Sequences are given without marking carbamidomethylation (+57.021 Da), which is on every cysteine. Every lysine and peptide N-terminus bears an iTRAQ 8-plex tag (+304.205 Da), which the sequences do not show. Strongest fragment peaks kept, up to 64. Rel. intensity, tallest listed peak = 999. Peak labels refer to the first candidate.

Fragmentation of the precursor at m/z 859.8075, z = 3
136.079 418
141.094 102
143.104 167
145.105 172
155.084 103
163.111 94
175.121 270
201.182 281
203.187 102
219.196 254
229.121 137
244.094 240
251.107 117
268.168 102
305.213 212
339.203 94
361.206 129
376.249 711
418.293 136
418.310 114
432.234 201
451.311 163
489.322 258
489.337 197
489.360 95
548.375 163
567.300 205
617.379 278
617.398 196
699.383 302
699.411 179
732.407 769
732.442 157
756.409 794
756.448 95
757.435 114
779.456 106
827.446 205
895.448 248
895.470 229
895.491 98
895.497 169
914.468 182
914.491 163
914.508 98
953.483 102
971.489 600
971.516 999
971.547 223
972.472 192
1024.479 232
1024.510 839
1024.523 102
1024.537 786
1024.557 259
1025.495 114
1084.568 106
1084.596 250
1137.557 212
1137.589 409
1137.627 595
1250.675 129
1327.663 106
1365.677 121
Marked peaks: imm(Y) 136.079; y1 175.121; int(QD) 244.094; intact tag 305.213; int(PGLA) 339.203; b1 376.249; y3 432.234; b2 489.337; b3 617.398; y6 699.383; b4 732.407; y7 756.409; y8 827.446; b5 895.491; y17-H2O²⁺ 914.468; y9 914.491; y10-H2O 953.483; y10 971.516; y18-NH3²⁺ 972.472; b6 1024.523; y11 1084.596; b7 1137.627; b8 1250.675; y13 1327.663
Best match: ALQDYELLDQIGSAGPGLAWR
Certainty: 99%
Modifications: only the fixed ones
Molecular formula: C109[13C]7H181N30[15N]O35
Monoisotopic mass: 2576.3542 Da
Share of listed intensity explained: 47%
Protein match: Protein kinase domain-containing protein (Ahy_A10g047996, A0A445B3Z7)
Measured neutral mass: 2576.401 Da
Order not fixed by the main ion series: D9-Q10, P16-L18, A19-W20

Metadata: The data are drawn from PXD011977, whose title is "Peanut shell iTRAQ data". The sample originates from Arachis hypogaea. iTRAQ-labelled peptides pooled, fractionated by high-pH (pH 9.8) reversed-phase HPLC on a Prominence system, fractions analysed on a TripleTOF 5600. Experimental condition: run type: fraction series; material: shell; extract: high-pH reversed-phase peptide fraction; itraq channels: mixed treatment conditions. Proteins were proteolysed with trypsin. Acquisition was done on TripleTOF 5600.